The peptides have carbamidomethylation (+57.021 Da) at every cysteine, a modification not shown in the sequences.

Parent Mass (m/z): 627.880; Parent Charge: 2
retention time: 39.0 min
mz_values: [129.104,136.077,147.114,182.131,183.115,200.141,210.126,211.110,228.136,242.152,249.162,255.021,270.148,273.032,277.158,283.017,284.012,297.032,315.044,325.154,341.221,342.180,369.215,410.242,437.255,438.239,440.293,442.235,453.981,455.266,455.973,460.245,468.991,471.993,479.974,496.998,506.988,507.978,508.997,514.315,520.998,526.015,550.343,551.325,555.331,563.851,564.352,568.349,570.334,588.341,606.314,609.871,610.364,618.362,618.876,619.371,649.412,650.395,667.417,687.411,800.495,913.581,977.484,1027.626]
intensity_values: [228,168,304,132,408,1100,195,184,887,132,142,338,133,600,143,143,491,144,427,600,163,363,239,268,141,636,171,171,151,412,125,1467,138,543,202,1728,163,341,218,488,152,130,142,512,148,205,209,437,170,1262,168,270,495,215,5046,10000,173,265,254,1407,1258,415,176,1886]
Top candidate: QVNLLVKPSEK
Confidence in the match: secure
Theoretical neutral mass: 1253.7343 Da; Intensity explained: 77%; Neutral mass: 1253.745 Da
Ions assigned: [(129.10, "y1-H2O"), (147.11, "y1"), (200.14, "a2"), (210.13, "b2-H2O"), (211.11, "b2-NH3"), (228.14, "b2"), (325.15, "b3-NH3"), (341.22, "internal-NLL"), (342.18, "b3"), (437.26, "b4-H2O"), (438.24, "b4-NH3"), (440.29, "internal-VNLL"), (442.24, "y4-H2O"), (455.27, "b4"), (460.25, "y4"), (514.32, "y9^2+"), (550.34, "b5-H2O"), (551.33, "b5-NH3"), (563.85, "y10^2+"), (564.35, "y10^2+ isotope"), (568.35, "b5"), (570.33, "y5-H2O"), (588.34, "y5"), (618.88, "precursor-H2O^2+"), (619.37, "precursor-NH3^2+"), (649.41, "b6-H2O"), (650.40, "b6-NH3"), (667.42, "b6"), (687.41, "y6"), (800.50, "y7"), (913.58, "y8"), (1027.63, "y9")]

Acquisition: The sample was taken from Homo sapiens. Precursors were fragmented using HCD.